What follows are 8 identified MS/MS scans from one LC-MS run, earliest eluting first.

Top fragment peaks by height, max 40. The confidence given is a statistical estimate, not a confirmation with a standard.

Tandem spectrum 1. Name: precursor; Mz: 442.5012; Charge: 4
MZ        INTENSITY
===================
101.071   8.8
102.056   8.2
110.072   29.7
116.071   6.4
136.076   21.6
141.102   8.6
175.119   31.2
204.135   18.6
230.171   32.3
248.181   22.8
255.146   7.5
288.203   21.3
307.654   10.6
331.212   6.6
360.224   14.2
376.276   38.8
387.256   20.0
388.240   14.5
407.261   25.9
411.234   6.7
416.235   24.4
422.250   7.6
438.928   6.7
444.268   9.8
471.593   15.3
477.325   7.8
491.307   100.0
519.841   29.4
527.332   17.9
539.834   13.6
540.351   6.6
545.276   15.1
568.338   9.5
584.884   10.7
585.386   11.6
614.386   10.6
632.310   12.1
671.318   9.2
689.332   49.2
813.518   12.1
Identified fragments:
imm E	102.056
y(1)+	175.119
cleaved tag	230.171
y(2)-NH3+	255.146
y(8)+++	360.224
a(2)+	388.240
y(5)++	407.261
b(2)+	416.235
y(7)++	491.307
y(8)++	539.834
b(3)+	545.276
y(9)++	568.338
b(4)+	632.310
b(5)-H2O+	671.318
b(5)+	689.332
y(5)+	813.518
Proposed peptide: [+229.1629]-ADESGPPAPSK[+229.1629]PR
Probability: 0.99
Competing matches: none
Formula: C71[13C]8H129N19[15N]2O24 | Precursor mass error: +1.6 ppm

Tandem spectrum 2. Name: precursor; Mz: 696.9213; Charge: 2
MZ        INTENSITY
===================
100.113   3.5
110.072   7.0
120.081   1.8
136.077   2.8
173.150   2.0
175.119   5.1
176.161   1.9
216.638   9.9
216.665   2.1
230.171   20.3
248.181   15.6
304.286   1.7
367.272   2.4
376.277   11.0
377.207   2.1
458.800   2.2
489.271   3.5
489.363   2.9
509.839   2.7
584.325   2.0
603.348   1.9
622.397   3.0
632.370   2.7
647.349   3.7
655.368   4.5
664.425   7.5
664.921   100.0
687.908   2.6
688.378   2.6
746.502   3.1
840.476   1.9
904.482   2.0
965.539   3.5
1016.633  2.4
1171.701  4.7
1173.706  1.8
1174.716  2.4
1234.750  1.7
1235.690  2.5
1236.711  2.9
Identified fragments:
cleaved tag	230.171
y(1)+	376.277
b(1)+	377.207
y(2)+	489.363
b(4)+	647.349
prec-CH4SO++	664.921
prec-H2O++	687.908
y(5)+	746.502
b(7)+	904.482
y(8)+	1016.633
Proposed peptide: [+229.1629]-M[+15.9949]AQASAVLK[+229.1629]
Probability: 0.90
Competing matches: none
Formula: C55[13C]8H111N13[15N]2O17S | Precursor mass error: +4.9 ppm

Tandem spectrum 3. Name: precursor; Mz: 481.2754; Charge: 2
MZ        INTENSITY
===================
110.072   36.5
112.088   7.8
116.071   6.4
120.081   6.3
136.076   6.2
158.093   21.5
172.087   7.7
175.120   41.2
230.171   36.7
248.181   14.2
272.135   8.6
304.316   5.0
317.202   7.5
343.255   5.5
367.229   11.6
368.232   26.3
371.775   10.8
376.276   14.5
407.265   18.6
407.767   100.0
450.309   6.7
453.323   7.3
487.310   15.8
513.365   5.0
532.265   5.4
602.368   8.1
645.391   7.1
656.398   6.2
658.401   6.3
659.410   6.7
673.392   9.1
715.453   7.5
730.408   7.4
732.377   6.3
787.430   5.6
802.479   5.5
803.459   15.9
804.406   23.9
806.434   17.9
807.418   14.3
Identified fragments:
imm R-NH3	112.088
y(1)-NH3+	158.093
y(1)+	175.120
cleaved tag	230.171
y(3)-NH3+	272.135
b(1)+	317.202
b(3)+	487.310
y(5)+	532.265
a(4)+	645.391
b(4)+	673.392
b(5)+	730.408
b(6)+	787.430
Proposed peptide: [+229.1629]-SLGWGGR
Probability: 0.99
Competing matches: none
Formula: C40[13C]4H69N12[15N]O11 | Precursor mass error: +1.9 ppm

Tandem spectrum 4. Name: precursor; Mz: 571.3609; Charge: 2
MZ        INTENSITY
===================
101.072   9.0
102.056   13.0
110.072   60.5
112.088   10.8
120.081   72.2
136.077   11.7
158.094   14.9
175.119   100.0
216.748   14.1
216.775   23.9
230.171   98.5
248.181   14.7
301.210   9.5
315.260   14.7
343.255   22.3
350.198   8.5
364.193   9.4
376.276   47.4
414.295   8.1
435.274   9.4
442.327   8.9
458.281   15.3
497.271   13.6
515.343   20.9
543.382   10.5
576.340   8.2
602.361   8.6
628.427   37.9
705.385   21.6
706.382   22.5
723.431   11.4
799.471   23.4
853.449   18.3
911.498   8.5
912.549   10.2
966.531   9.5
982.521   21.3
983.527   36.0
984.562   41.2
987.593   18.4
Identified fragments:
imm E	102.056
imm R-NH3	112.088
y(1)-NH3+	158.094
y(1)+	175.119
cleaved tag	230.171
a(1)+	315.260
b(1)+	343.255
b(2)+	414.295
y(4)-NH3+	497.271
b(3)+	515.343
b(4)+	628.427
y(7)+	799.471
Proposed peptide: [+229.1629]-LATLPLER
Probability: 0.99
Competing matches: none
Formula: C49[13C]4H93N12[15N]O14 | Precursor mass error: +0.3 ppm

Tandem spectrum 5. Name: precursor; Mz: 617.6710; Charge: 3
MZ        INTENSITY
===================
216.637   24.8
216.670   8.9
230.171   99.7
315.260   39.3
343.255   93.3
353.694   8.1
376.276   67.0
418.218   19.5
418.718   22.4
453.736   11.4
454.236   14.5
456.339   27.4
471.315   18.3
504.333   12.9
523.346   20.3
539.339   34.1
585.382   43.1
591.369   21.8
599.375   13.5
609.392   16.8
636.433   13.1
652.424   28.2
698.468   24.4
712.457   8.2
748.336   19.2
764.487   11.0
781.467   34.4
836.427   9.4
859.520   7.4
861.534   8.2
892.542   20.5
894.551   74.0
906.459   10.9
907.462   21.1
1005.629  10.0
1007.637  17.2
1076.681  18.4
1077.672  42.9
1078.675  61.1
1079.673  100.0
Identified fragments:
cleaved tag	230.171
y(1)+	376.276
y(2)+	504.333
y(3)+	591.369
b(4)+	748.336
Proposed peptide: [+229.1629]-EMEELSQALSQK[+229.1629]
Probability: 0.90
Competing matches: none
Formula: C73[13C]8H137N17[15N]2O27S | Precursor mass error: +2.7 ppm

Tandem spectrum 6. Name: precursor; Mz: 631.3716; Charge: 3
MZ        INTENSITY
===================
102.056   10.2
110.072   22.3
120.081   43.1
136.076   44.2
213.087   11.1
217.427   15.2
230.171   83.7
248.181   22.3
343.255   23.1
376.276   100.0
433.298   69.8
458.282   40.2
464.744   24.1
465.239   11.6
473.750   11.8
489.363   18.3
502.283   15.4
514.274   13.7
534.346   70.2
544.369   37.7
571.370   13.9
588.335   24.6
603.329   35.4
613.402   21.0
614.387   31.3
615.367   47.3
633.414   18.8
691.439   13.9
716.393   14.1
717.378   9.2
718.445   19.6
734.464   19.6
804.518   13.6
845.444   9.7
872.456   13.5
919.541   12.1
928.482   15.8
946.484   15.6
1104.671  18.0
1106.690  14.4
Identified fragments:
imm E	102.056
cleaved tag	230.171
y(1)+	376.276
y(2)+	433.298
y(3)+	534.346
b(4)+	588.335
y(4)+	633.414
b(5)+	716.393
y(5)+	734.464
b(6)+	845.444
b(7)-H2O+	928.482
b(7)+	946.484
Proposed peptide: [+229.1629]-VAGMQETVLTVTGK[+229.1629]
Probability: 0.99
Competing matches: none
Formula: C77[13C]8H148N18[15N]2O25S | Precursor mass error: +4.0 ppm

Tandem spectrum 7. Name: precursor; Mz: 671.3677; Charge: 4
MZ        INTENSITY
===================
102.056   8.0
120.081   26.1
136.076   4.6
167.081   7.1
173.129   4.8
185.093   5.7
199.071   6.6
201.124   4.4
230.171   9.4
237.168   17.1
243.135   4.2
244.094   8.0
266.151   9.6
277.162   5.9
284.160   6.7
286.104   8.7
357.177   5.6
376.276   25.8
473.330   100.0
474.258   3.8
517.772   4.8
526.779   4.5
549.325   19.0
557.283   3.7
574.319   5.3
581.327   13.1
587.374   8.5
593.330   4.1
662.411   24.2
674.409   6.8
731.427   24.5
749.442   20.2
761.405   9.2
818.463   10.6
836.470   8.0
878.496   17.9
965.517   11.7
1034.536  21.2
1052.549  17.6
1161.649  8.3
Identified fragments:
imm E	102.056
imm F	120.081
PS-H2O internal	167.081
LS-CO internal	173.129
PS internal	185.093
LS internal	201.124
cleaved tag	230.171
y(2)++	237.168
IE internal	243.135
EN internal	244.094
PSV-H2O internal	266.151
PSV internal	284.160
IEN internal	357.177
y(1)+	376.276
y(2)+	473.330
b(3)+	549.325
y(9)++	581.327
y(3)+	587.374
b(4)+	662.411
y(4)+	674.409
y(5)+	731.427
b(5)+	749.442
b(6)-H2O+	818.463
b(6)+	836.470
y(6)+	878.496
b(7)+	965.517
b(8)-H2O+	1034.536
b(8)+	1052.549
y(9)+	1161.649
Proposed peptide: [+229.1629]-FTALSSESIENLPSVFGSNPK[+229.1629]
Probability: 0.99
Competing matches: none
Formula: C115[13C]8H194N26[15N]2O38 | Precursor mass error: +3.7 ppm

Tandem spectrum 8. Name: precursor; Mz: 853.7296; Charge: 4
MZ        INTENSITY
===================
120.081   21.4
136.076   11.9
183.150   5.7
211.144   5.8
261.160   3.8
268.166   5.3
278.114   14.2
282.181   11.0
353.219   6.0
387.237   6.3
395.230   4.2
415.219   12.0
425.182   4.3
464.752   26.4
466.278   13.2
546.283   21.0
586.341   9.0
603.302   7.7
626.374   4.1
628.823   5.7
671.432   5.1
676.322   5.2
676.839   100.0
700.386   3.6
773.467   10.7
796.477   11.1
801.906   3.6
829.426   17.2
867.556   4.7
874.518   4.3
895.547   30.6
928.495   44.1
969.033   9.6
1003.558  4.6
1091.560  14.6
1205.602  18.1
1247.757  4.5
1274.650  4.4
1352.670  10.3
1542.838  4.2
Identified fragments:
PIA internal	282.181
PIAA internal	353.219
y(7)++	387.237
PPSI internal	395.230
y(4)+	466.278
b(3)+	586.341
y(7)+	773.467
b(5)+	796.477
a(6)+	867.556
y(8)+	874.518
b(6)+	895.547
y(18)++	969.033
y(9)+	1003.558
b(10)+	1247.757
y(14)+	1542.838
Proposed peptide: [+229.1629]-LQDPLVPIAAPMPPSIPQSNLETPPLPPPR
Probability: 0.90
Competing matches: none
Formula: C154[13C]4H256N37[15N]O43S | Precursor mass error: +1.6 ppm

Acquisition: Biological source: Rattus norvegicus. Sample conditions: material: adenohypophysis; multiplexed conditions: negative control and GnRH (gonadorelin) treated. Digestion protease: trypsin. Spectra were acquired by HCD fragmentation; the instrument was Q Exactive HF.